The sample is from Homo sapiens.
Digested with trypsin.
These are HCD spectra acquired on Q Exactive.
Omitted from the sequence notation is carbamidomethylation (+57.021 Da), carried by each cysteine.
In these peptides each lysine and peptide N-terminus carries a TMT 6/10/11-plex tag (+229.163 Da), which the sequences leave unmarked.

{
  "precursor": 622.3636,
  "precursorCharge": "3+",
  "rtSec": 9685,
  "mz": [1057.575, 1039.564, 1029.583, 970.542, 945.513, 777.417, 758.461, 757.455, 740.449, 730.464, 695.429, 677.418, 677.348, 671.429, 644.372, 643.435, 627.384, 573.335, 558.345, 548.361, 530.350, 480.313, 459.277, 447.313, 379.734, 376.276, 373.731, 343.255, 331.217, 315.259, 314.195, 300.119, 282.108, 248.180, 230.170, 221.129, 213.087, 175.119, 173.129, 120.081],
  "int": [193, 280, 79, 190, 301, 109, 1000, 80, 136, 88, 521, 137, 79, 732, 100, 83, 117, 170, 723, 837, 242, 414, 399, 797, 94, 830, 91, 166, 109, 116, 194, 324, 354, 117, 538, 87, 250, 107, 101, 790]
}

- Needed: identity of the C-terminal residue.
  Lysine, symbol K.

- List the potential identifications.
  {"TQVLSPDSLFTAK": "firm"}

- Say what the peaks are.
  376.276 [y1], 447.313 [y2], 548.361 [y3], 695.429 [y4], 331.217 [b1], 459.277 [b2], 558.345 [b3], 671.429 [b4], 758.461 [b5], 970.542 [b7], 1057.575 [b8], 677.418 [y4-H2O], 740.449 [b5-H2O], 1039.564 [b8-H2O], 530.350 [a3], 643.435 [a4], 730.464 [a5], 1029.583 [a8], 213.087 [internal-PD], 282.108 [internal-SPD-H2O], 300.119 [internal-SPD], 120.081 [imm(F)], 230.170 [cleaved tag]

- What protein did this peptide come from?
  Afadin (AFDN, P55196), residues 1717 to 1729.

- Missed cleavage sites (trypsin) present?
  Zero.

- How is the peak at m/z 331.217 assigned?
  At m/z 331.217 the ion is b1, which denotes the first residue (T), charge 1+.